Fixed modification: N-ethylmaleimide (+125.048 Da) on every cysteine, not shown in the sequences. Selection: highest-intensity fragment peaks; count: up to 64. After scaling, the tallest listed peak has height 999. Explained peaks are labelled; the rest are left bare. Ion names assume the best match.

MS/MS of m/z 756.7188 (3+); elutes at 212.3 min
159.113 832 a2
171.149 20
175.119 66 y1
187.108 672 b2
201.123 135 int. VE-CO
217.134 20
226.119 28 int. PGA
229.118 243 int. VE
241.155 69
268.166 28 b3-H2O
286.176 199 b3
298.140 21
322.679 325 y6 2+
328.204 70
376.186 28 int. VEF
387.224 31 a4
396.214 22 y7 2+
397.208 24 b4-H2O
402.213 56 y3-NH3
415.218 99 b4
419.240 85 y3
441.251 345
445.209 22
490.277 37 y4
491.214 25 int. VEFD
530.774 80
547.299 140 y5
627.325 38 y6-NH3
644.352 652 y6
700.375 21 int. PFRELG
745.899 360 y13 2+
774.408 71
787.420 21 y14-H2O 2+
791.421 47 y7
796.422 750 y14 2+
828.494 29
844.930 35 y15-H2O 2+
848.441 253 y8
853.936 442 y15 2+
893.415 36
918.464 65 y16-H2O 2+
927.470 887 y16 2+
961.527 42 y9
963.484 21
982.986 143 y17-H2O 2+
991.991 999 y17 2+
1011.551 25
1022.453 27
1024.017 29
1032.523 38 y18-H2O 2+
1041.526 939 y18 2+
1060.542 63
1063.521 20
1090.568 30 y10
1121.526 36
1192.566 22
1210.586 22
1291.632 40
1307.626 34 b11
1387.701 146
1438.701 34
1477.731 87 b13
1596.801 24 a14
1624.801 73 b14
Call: SVVEFDTPFRELGFPGAPFR, probability 99%
Explained intensity: 88%
Bonds covered: 15 of 19
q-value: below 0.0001
From protein: FACT complex subunit spt16 (dre4, Q8IRG6)
Species: Drosophila melanogaster
Measured neutral mass: 2267.135 Da

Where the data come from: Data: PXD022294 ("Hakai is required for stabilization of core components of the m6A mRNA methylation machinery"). The sample was taken from Drosophila melanogaster. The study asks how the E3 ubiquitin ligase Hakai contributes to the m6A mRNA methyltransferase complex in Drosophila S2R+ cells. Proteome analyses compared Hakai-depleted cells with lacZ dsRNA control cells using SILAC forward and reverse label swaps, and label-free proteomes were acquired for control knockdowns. Conditions of this sample: strain: S2R+; material: cells; genotype: control knockdown (lacZ dsRNA). Protease for the digest: trypsin. Fragmentation: HCD; instrument: Q Exactive Plus.